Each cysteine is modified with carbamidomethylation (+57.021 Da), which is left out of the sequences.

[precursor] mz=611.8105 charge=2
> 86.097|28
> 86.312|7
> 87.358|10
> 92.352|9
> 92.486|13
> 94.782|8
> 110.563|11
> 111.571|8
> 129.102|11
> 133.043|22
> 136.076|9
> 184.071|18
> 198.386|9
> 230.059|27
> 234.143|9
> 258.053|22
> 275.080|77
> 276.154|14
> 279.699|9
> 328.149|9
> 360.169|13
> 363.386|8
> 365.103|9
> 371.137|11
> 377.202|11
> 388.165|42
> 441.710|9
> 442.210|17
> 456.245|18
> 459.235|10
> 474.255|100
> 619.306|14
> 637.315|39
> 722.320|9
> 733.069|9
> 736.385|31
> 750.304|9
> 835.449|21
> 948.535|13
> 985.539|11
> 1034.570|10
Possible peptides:
#1 CNLVVYPTEK, probability 99%
Modified residues: only the fixed ones; Calculated monoisotopic mass: 1221.6064 Da; Error: +0.1 ppm; Bond coverage: 7 of 9; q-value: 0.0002; Protein: LIM and SH3 domain protein 1 (LASP1, A0A671W8L0); Protein positions: 8-17; Neutral mass: 1221.606 Da; Residues whose order the peaks leave open: C1-N2, E9-K10
Labelled peaks: Imm-L/I = 86.097, y1-H2O = 129.102, a1 = 133.043, Imm-Y = 136.076, b2-NH3 = 258.053, b2 = 275.080, y2 = 276.154, internal PTE = 328.149, a3 = 360.169, b3-NH3 = 371.137, y3 = 377.202, b3 = 388.165, y4-H2O = 456.245, y4 = 474.255, y5-H2O = 619.306, y5 = 637.315, y6 = 736.385, y7 = 835.449, y8 = 948.535

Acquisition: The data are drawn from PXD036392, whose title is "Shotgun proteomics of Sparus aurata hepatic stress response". Species sampled: Sparus aurata. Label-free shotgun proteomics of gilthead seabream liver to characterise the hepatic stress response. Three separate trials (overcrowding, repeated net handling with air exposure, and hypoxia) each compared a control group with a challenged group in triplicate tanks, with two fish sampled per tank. Digestion enzyme: trypsin. Measurements were performed with Q Exactive as the instrument.